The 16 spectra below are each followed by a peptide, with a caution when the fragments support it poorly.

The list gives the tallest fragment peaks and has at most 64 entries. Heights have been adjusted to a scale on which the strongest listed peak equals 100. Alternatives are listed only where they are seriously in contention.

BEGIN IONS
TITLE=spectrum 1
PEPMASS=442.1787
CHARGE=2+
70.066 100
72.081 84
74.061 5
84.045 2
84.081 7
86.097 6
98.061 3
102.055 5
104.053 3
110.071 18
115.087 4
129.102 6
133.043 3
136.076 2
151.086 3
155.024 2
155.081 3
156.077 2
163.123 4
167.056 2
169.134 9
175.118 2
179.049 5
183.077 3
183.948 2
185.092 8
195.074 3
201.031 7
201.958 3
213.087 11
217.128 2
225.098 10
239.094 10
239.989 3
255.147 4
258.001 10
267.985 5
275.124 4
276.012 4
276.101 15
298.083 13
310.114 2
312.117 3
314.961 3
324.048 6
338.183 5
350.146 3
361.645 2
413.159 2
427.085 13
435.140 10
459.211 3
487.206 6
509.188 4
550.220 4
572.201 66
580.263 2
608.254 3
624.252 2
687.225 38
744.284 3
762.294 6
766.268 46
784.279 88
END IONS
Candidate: VPDHHPC[Carbamidomethyl] with a sodium ion in place of a proton (+21.982 Da); the site is not settled - 90%
Observed mass: 882.343 Da
Interpreted peaks:
179.049 → y1
276.101 → y2
413.159 → y3
550.220 → y4
687.225 → y5
784.279 → y6
608.254 → b5
766.268 → y6-H2O
169.134 → a2
580.263 → a5
275.124 → internal HH
509.188 → internal PD[Cation:Na]HH
70.066 → imm P
72.081 → imm V
110.071 → imm H
133.043 → imm C(cam)

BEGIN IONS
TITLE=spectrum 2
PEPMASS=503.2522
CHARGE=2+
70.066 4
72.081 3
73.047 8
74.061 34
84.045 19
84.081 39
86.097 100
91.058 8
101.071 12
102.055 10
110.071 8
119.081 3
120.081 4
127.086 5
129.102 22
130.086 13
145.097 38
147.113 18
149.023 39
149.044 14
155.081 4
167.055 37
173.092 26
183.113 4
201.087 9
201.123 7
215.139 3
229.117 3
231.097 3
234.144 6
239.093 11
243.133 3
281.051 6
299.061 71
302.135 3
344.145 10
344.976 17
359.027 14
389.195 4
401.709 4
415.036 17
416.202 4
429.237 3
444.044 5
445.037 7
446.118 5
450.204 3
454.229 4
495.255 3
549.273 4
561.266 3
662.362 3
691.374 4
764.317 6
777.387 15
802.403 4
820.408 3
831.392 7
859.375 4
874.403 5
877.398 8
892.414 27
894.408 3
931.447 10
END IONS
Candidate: unassigned
Observed mass: 1004.490 Da

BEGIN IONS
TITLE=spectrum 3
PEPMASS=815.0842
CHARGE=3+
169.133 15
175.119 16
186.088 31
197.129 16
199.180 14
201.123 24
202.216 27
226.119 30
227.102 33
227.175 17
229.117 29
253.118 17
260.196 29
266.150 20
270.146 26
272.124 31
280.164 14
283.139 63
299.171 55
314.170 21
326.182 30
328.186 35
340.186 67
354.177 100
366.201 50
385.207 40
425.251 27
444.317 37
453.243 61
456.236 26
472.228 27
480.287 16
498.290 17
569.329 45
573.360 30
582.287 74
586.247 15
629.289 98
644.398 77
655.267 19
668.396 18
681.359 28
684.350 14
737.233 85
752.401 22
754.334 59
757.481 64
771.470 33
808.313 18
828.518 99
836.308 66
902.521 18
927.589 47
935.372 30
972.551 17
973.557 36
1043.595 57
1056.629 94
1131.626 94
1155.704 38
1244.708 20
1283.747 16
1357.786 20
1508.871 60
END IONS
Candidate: NAIDDGC[Trioxidation]VVPGAGAVEVALAEALIK - 90%
Molecular formula: C104H175N27O38S
Observed mass: 2442.231 Da
Interpreted peaks:
260.196 → y2
444.317 → y4
573.360 → y5
644.398 → y6
757.481 → y7
828.518 → y8
927.589 → y9
1056.629 → y10
1155.704 → y11
1283.747 → y13
1508.871 → y16
186.088 → b2
299.171 → b3
586.247 → b6
737.233 → b7
836.308 → b8
935.372 → b9
808.313 → a8
226.119 → internal PGA
272.124 → internal AEA
283.139 → internal PGAG
314.170 → internal LAE
328.186 → internal VEV
354.177 → internal PGAGA
385.207 → internal ALAE
453.243 → internal PGAGAV

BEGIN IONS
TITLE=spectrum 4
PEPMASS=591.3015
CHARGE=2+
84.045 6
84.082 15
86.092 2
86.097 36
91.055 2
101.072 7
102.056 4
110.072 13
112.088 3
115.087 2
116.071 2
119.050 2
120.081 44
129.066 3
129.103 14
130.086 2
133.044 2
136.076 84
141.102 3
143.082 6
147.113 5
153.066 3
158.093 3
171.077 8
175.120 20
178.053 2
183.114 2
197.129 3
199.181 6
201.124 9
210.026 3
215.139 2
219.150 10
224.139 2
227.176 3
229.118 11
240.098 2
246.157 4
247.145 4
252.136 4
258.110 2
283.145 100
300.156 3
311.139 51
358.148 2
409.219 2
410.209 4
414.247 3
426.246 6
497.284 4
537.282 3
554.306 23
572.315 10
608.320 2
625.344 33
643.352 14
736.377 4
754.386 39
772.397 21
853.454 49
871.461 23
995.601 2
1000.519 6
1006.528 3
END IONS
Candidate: FYVENSPGLR - 40%
Observed mass: 1180.588 Da
Interpreted peaks:
175.120 → y1
643.352 → y6
772.397 → y7
871.461 → y8
311.139 → b2
410.209 → b3
158.093 → y1-NH3
625.344 → y6-H2O
754.386 → y7-H2O
853.454 → y8-H2O
283.145 → a2
201.124 → internal VE-CO
229.118 → internal VE
84.045 → imm E-H2O
86.097 → imm L/I
102.056 → imm E
112.088 → imm R-NH3
120.081 → imm F
136.076 → imm Y

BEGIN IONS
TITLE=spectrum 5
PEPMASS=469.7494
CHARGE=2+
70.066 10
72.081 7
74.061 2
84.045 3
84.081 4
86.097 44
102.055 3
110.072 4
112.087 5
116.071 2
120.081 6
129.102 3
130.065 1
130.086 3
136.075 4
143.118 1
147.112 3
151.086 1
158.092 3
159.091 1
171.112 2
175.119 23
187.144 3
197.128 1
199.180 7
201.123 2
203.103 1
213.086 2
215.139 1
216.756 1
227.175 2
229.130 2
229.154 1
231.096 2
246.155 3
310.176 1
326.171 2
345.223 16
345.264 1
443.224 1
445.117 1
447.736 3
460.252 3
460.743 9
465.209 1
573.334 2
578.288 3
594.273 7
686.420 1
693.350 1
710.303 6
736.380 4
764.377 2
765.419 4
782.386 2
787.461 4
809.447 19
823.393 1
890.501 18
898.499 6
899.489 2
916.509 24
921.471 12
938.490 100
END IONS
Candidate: ETLIDVAR with a sodium ion in place of a proton (+21.982 Da); the site is not settled - 90%
Observed mass: 937.484 Da
Interpreted peaks:
175.119 → y1
246.155 → y2
345.223 → y3
460.252 → y4
573.334 → y5
686.420 → y6
787.461 → y7
594.273 → b5
764.377 → b7
158.092 → y1-NH3
229.130 → y2-NH3
443.224 → y4-NH3
736.380 → a7
460.743 → precursor-H2O++
938.490 → precursor
72.081 → imm V
74.061 → imm T
86.097 → imm L/I
112.087 → imm R-NH3

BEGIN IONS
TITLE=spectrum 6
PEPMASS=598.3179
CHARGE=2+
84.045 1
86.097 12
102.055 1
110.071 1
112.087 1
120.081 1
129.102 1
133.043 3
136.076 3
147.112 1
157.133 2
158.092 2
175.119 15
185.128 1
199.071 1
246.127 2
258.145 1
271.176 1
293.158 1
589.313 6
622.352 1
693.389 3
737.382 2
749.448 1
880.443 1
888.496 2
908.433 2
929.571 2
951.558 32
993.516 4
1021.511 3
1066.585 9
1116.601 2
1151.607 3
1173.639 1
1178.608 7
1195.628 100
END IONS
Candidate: EDGAISTIVLR plus a sodium ion in place of a proton (+21.982 Da), site not determined - 40%; IAC[Carbamidomethyl]LDFSLQK as its M+1 isotope - 15%
More than one sequence is compatible with the scan.
Observed mass: 1194.621 Da
Interpreted peaks, assuming the first:
175.119 → y1
929.571 → y9
1066.585 → y10
908.433 → b9
1021.511 → b10
158.092 → y1-NH3
271.176 → y2-NH3
102.055 → a1
880.443 → a9
993.516 → a10
589.313 → precursor-H2O++
1195.628 → precursor
84.045 → imm E-H2O
86.097 → imm L/I
112.087 → imm R-NH3

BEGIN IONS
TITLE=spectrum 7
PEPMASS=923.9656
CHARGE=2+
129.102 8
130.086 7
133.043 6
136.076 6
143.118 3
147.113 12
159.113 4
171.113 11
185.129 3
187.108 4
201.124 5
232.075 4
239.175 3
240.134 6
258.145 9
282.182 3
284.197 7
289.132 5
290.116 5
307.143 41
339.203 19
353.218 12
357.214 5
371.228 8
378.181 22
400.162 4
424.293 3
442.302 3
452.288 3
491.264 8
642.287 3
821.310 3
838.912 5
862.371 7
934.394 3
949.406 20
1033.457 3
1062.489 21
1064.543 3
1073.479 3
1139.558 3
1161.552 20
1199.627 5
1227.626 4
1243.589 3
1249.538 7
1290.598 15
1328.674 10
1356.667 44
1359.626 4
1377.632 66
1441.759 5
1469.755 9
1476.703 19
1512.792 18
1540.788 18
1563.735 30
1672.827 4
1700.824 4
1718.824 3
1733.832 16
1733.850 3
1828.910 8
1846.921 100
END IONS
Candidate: unassigned
Observed mass: 1845.917 Da

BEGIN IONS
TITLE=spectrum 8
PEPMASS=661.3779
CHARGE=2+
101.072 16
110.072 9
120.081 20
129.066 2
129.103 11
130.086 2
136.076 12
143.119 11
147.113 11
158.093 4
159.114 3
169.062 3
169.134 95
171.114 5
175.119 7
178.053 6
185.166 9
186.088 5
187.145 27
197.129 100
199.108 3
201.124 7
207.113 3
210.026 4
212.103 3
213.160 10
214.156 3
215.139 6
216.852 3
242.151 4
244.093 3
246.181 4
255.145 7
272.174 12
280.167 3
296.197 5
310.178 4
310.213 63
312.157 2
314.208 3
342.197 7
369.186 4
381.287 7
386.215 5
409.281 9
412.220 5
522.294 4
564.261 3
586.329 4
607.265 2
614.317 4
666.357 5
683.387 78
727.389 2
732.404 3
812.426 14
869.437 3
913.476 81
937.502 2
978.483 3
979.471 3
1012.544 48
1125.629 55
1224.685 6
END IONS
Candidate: PVLVTEPSLNPR - 99%
Molecular formula: C59H100N16O18
Observed mass: 1320.741 Da
Interpreted peaks:
175.119 → y1
272.174 → y2
386.215 → y3
586.329 → y5
683.387 → y6
342.197 → y6++
812.426 → y7
913.476 → y8
1012.544 → y9
1125.629 → y10
1224.685 → y11
197.129 → b2
310.213 → b3
409.281 → b4
158.093 → y1-NH3
255.145 → y2-NH3
369.186 → y3-NH3
666.357 → y6-NH3
169.134 → a2
381.287 → a4
185.166 → internal VL-CO
201.124 → internal VT
212.103 → internal NP
213.160 → internal VL
296.197 → internal LVT-H2O
314.208 → internal LVT
412.220 → internal PSLN

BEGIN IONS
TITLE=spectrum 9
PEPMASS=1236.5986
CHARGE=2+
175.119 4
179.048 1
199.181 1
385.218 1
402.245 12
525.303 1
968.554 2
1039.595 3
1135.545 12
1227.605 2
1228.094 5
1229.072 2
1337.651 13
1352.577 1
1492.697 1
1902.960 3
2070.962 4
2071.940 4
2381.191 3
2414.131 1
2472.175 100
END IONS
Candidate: LIAQAC[Carbamidomethyl]VSIFPDSGNFNVDNIR with a sodium ion in place of a proton (+21.982 Da) (unlocalised) - 40%
Observed mass: 2471.183 Da
Interpreted peaks:
175.119 → y1
402.245 → y3
1135.545 → y10
1337.651 → b12
2070.962 → b19
385.218 → y3-NH3
1352.577 → y12-NH3
199.181 → a2
1227.605 → precursor-H2O++
1228.094 → precursor-NH3++

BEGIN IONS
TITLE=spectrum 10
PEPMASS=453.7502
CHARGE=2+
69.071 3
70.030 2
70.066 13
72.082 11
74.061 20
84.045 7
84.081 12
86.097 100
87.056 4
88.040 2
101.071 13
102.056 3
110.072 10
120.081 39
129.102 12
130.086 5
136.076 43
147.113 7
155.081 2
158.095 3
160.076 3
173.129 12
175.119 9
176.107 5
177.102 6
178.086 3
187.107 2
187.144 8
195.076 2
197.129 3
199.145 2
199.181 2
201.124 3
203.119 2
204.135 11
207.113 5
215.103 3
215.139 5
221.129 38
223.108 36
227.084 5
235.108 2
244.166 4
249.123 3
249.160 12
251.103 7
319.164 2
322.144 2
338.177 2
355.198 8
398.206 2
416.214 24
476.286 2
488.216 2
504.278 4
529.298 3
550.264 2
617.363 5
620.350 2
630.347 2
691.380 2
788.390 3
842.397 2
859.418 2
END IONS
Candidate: IYTLPDGK - 90%
Molecular formula: C42H67N9O13
Observed mass: 905.486 Da
Interpreted peaks:
147.113 → y1
204.135 → y2
319.164 → y3
416.214 → y4
529.298 → y5
630.347 → y6
129.102 → y1-H2O
130.086 → y1-NH3
187.107 → y2-NH3
398.206 → y4-H2O
249.160 → a2
70.066 → imm P
74.061 → imm T
84.081 → imm K-NH3
86.097 → imm L/I
88.040 → imm D
136.076 → imm Y

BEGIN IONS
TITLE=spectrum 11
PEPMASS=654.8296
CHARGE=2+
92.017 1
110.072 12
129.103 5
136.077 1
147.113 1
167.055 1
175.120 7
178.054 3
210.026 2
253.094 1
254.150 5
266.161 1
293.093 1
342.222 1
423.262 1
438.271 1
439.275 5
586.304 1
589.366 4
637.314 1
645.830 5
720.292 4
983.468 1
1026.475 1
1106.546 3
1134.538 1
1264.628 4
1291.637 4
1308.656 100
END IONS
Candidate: HKSETDTSLIR + a sodium ion in place of a proton (+21.982 Da) (site open) - 40%
Observed mass: 1307.645 Da
Interpreted peaks:
175.120 → y1
589.366 → y5
586.304 → y10++
266.161 → b2
720.292 → b6
1134.538 → b10
1026.475 → y9-NH3
1106.546 → a10
645.830 → precursor-H2O++
1308.656 → precursor
110.072 → imm H

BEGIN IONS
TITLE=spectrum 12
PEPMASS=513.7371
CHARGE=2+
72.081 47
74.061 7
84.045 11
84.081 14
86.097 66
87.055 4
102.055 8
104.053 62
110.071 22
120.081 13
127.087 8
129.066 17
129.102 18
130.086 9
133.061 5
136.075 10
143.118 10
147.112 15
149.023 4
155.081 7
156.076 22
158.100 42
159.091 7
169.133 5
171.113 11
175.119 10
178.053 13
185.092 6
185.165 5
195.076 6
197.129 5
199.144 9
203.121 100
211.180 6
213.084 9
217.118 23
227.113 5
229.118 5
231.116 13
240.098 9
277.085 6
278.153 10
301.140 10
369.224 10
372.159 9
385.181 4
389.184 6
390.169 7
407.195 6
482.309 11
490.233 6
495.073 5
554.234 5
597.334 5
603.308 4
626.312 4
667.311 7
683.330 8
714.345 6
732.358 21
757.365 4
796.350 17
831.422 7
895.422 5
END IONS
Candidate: MVEIM[Oxidation]EMK - 98%
Molecular formula: C42H75N9O14S3
Observed mass: 1025.460 Da
Peptide ends: one end was not made by the enzyme
Interpreted peaks:
147.112 → y1
278.153 → y2
407.195 → y3
554.234 → y4
667.311 → y5
796.350 → y6
895.422 → y7
231.116 → b2
129.102 → y1-H2O
130.086 → y1-NH3
389.184 → y3-H2O
390.169 → y3-NH3
490.233 → y4-CH4SO
732.358 → y6-CH4SO
831.422 → y7-CH4SO
203.121 → a2
229.118 → internal VE
277.085 → internal M[Oxidation]E
72.081 → imm V
84.045 → imm E-H2O
84.081 → imm K-NH3
86.097 → imm L/I
102.055 → imm E
104.053 → imm M

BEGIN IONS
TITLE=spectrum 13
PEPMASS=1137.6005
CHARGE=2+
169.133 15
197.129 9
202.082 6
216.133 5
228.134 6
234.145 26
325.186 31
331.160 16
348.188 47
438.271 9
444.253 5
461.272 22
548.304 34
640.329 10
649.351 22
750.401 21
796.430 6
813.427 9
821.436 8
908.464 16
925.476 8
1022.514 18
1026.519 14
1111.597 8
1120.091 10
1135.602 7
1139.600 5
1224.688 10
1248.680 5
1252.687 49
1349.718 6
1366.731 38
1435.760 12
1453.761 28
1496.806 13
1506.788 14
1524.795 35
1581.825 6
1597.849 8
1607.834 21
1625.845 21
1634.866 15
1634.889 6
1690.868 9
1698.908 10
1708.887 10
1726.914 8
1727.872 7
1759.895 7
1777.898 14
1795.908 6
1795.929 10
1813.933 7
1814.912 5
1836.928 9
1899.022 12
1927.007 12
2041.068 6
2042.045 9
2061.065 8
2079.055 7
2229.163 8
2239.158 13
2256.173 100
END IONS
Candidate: PVQLSDRETLLNSATTSLNSK - 99%
Molecular formula: C95H164N28O36
Observed mass: 2273.186 Da
Interpreted peaks:
234.145 → y2
348.188 → y3
461.272 → y4
548.304 → y5
649.351 → y6
750.401 → y7
821.436 → y8
908.464 → y9
1022.514 → y10
1135.602 → y11
1248.680 → y12
1349.718 → y13
1634.866 → y15
1836.928 → y17
197.129 → b2
325.186 → b3
438.271 → b4
640.329 → b6
796.430 → b7
925.476 → b8
1026.519 → b9
1139.600 → b10
1252.687 → b11
1366.731 → b12
1453.761 → b13
1524.795 → b14
1625.845 → b15
813.427 → b15++
1813.933 → b17
1927.007 → b18
2041.068 → b19
216.133 → y2-H2O
331.160 → y3-NH3
1435.760 → b13-H2O
1506.788 → b14-H2O
1607.834 → b15-H2O
1708.887 → b16-H2O
1795.908 → b17-H2O
169.133 → a2
1224.688 → a11
1496.806 → a14
1597.849 → a15
1899.022 → a18
202.082 → internal NS
228.134 → internal VQ

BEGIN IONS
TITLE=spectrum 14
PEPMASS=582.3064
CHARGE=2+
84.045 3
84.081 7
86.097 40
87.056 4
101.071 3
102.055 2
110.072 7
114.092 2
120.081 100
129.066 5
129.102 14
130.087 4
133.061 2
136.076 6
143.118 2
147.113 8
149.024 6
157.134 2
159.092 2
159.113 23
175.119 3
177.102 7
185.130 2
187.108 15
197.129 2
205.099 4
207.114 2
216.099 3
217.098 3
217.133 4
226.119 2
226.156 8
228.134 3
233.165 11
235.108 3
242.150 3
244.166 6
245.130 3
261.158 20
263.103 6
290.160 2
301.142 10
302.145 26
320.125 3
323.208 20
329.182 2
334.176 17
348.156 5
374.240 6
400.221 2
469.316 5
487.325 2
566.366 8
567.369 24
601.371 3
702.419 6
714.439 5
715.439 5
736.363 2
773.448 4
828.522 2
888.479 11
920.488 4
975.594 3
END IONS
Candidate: AGFDATNILNK - 99%
Molecular formula: C51H82N14O17
Observed mass: 1162.598 Da
Peptide ends: one end was not made by the enzyme
Interpreted peaks:
147.113 → y1
261.158 → y2
374.240 → y3
487.325 → y4
601.371 → y5
702.419 → y6
773.448 → y7
888.479 → y8
129.066 → b2
129.102 → y1-H2O
130.087 → y1-NH3
469.316 → y4-H2O
101.071 → a2
177.102 → internal GF-CO
205.099 → internal GF
216.099 → internal TN
228.134 → internal NI
235.108 → internal FD-CO
263.103 → internal FD
320.125 → internal GFD
329.182 → internal TNI
400.221 → internal ATNI
84.081 → imm K-NH3
86.097 → imm L/I
87.056 → imm N
120.081 → imm F

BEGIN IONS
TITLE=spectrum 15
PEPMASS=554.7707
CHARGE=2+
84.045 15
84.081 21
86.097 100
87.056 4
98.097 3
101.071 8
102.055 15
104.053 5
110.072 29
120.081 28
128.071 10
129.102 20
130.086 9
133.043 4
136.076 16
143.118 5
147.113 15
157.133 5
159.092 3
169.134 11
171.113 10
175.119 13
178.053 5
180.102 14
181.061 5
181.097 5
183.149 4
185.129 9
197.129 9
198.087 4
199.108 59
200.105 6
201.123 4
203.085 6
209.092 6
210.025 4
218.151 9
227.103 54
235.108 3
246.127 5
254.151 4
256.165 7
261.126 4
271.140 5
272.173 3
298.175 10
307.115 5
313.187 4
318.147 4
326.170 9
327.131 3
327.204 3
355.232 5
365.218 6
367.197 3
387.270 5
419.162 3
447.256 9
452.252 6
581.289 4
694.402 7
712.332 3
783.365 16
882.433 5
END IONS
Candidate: [Delta:H(2)C(2)]-EAVAMESFAK - 85%
Observed mass: 1107.527 Da
Interpreted peaks:
147.113 → y1
218.151 → y2
365.218 → y3
452.252 → y4
581.289 → y5
712.332 → y6
783.365 → y7
882.433 → y8
227.103 → b2
326.170 → b3
129.102 → y1-H2O
130.086 → y1-NH3
201.123 → y2-NH3
209.092 → b2-H2O
128.071 → a1
199.108 → a2
298.175 → a3
419.162 → internal AMES
84.045 → imm E-H2O
84.081 → imm K-NH3
102.055 → imm E
104.053 → imm M
120.081 → imm F

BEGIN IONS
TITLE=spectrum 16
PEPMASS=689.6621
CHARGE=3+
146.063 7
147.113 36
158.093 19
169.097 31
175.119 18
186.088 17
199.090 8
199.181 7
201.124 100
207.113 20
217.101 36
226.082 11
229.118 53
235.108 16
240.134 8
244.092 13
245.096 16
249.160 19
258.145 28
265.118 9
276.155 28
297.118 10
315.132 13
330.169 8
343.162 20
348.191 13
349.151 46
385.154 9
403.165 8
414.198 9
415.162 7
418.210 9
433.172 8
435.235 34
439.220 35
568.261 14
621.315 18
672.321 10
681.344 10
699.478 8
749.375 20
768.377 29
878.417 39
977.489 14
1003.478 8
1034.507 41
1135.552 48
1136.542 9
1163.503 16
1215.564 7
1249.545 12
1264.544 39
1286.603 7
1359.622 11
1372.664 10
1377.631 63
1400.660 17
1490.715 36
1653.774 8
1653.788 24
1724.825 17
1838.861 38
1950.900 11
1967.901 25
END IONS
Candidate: no confident match
Observed mass: 2065.964 Da

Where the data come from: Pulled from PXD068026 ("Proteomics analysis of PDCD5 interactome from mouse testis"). The material is from Mus musculus. Proteins were proteolysed with trypsin. The instrument was Q Exactive Plus. Note that fragments of known charge are reported as if singly charged.